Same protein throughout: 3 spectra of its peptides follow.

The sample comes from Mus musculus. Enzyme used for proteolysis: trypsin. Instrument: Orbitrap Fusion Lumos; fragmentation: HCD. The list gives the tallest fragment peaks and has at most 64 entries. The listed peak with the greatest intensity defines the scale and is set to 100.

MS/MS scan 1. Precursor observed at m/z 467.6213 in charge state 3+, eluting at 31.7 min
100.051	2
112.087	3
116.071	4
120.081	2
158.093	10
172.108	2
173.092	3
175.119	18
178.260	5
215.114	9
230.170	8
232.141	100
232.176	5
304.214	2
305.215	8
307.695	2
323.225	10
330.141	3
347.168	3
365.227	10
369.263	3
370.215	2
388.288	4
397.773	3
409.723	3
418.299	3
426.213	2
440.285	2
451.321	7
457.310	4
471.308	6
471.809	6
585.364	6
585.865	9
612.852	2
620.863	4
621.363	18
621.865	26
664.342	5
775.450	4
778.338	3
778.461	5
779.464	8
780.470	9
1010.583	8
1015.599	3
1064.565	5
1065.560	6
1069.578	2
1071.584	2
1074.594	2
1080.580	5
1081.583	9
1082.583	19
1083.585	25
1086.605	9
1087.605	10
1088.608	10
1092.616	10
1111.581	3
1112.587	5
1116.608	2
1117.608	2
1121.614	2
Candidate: [+304.2071]-K[+304.2071]GFIDGR
Conf.: 99%
Labelled peaks:
ion	m/z
y2	232.14
y1	175.12
y1-NH3	158.09
y2-NH3	215.11
tag ion	305.22
b3++ M+1	471.81
b3++	471.31
b5++	585.36
y6	664.34
Imm-R-NH3	112.09
b2++	397.77
b1++	369.26
y3-NH3	330.14
y3	347.17
Imm-F	120.08

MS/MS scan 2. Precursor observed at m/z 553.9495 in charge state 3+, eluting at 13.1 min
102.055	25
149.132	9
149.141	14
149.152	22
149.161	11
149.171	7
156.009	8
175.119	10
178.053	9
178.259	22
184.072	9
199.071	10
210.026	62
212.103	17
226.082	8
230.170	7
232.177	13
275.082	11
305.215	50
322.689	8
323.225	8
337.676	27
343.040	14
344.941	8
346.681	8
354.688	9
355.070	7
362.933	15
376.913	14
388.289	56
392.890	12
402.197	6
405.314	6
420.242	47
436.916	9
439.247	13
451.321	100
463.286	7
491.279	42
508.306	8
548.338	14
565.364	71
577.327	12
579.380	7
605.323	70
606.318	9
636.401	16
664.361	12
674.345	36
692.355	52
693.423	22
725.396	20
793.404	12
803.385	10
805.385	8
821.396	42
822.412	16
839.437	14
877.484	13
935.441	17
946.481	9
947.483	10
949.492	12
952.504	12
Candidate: [+304.2071]-DANSENC[+57.0215]NK[+304.2071]
Conf.: 99%
Labelled peaks:
ion	m/z
y1	451.32
y2	565.36
b3	605.32
b4	692.36
tag ion	305.22
b1	420.24
b2	491.28
b5	821.40
b4-H2O	674.35
Imm-E	102.06
y3	725.40
b6	935.44
y4-NH3	822.41
y4	839.44
y2-NH3	548.34
a5	793.40
a4	664.36
a3	577.33
int. NC[+57.0215]	275.08
b5-H2O	803.39
y3-NH3++	354.69
a2	463.29

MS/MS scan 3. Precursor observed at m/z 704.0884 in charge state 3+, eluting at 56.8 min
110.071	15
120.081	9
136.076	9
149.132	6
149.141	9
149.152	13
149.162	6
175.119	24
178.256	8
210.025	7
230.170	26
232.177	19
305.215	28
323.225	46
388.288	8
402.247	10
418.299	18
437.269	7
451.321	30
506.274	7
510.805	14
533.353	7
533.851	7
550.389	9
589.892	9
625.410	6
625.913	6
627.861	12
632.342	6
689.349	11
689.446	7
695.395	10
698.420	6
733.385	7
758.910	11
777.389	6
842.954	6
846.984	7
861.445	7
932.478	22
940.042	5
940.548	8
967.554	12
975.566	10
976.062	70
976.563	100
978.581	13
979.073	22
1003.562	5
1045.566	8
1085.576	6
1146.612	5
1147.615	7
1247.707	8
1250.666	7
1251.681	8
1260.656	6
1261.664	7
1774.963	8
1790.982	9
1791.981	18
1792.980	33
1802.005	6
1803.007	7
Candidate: [+304.2071]-LK[+304.2071]NTLAQTTENLR
Conf.: 99%
Labelled peaks:
ion	m/z
tag ion	305.22
y1	175.12
y8	932.48
b1	418.30
y3	402.25
b5++	589.89
y9	1045.57
y7	861.45
b4++ M+1	533.85
b4++	533.35
y12++	846.98
b7++	689.45
y6	733.39
y10 M+1	1147.62
y11 M+1	1261.66
y11	1260.66
b6++ M+1	625.91
b6++	625.41
parent-NH3+++	698.42
y5	632.34
y10	1146.61

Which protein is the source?
Desmoplakin (Dsp, E9Q557).